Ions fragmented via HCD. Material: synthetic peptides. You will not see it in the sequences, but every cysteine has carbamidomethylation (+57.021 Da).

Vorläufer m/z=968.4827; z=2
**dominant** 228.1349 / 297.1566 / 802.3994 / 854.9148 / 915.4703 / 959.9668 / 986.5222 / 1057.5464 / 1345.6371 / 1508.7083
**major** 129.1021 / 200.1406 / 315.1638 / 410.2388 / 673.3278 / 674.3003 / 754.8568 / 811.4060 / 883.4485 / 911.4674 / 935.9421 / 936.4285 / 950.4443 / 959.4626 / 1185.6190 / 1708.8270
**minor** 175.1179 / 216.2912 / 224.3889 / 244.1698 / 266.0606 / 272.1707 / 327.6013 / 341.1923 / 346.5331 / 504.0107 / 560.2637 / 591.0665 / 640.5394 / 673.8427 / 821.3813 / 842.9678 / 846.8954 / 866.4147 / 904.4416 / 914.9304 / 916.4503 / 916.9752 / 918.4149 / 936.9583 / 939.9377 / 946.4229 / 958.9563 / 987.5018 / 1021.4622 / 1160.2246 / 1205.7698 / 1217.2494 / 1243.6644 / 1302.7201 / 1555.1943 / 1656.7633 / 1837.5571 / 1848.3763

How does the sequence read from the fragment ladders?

The uncharged mass of the precursor at m/z 968.4827 (2+) is 1934.951 Da.

Beginning at water plus a proton (19.018), read the y ions from the C-terminus:
y1 175.1179: +156.1001 = R
y2 272.1707: +97.0528 = P
y4 560.2637: +288.0930 = possibly C(+57.02) + Q
y5 674.3003: +114.0366 = N
y6 802.3994: +128.0991 = K
y7 915.4703: +113.0709 = L/I
y8 986.5222: +71.0519 = A
y9 1057.5464: +71.0242 = A
y10 1185.6190: +128.0726 = Q
y11 1345.6371: +160.0181 = C(+57.02)
y12 1508.7083: +163.0712 = Y
y14 1708.8270: +200.1187 = possibly L/I + S, or T + V
From the last y ion to the whole peptide (MH+): 227.13 = possibly A + R, or L/I + N, or Q + V

b ions read from the N-terminal end; the starting point is a proton (1.007):
b2 228.1349: +227.1276 = possibly A + R, or L/I + N, or Q + V
b3 315.1638: +87.0289 = S
b 950.4443: +635.2805 = residues left unassigned
b 1021.4622: +71.0179 = A

From b 315.1638, y 1508.7083 and the neutral mass: 113.09 = L/I

Result: [227.1276 Da]SLYCQAALKN[288.0930 Da]PR, incomplete where a mass is shown. L = Leu or Ile.

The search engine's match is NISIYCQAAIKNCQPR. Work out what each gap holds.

- NI: calculated 227.127, observed 227.1276
- C[+57.0215]Q: calculated 288.089, observed 288.0930
Calculated mass 1934.945 Da; observed 1934.951 Da.

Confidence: 99%
Fragment matches: y1 175.12, a2 200.14, b2 228.13, y2 272.17, b3-H2O 297.16, b3 315.16, b4-H2O 410.24, y4 560.26, y11++ 673.33, y5 674.30, y12++ 754.86, y6 802.40, y13++ 811.41, y14++ 854.91, y15++ 911.47, y7 915.47, b8 950.44, precursor-H2O++ 959.46, precursor-NH3++ 959.97, y8 986.52, b9 1021.46, y9 1057.55, y10 1185.62, y11 1345.64, y12 1508.71, y14 1708.83